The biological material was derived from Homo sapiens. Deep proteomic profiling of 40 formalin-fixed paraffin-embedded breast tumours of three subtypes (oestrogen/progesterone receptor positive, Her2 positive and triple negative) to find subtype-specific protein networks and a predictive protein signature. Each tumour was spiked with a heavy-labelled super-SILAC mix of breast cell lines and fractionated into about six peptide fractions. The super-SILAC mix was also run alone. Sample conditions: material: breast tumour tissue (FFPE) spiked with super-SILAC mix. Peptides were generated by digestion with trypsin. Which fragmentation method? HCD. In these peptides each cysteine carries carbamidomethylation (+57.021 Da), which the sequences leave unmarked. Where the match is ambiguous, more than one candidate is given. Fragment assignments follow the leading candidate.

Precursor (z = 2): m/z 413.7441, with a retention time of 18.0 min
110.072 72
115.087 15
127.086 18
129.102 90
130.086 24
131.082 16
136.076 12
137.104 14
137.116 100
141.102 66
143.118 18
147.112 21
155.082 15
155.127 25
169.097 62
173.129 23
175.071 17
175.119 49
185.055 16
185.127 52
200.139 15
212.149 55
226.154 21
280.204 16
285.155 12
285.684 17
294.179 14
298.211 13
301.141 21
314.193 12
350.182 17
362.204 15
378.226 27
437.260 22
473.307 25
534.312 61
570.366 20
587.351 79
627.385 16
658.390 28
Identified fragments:
  129.10 y1-H2O
  130.09 y1-NH3
  141.10 a2
  147.11 y1
  169.10 b2
  294.18 y6(2+)
  362.20 y4
  378.23 y8(2+)
  587.35 y6
  658.39 y7
Candidate: APAPKASGK - 99%
Calculated mass: 825.4709 Da; Mass error: +3.4 ppm; Bond coverage: 5 of 8; Species: Homo sapiens; Observed mass: 825.474 Da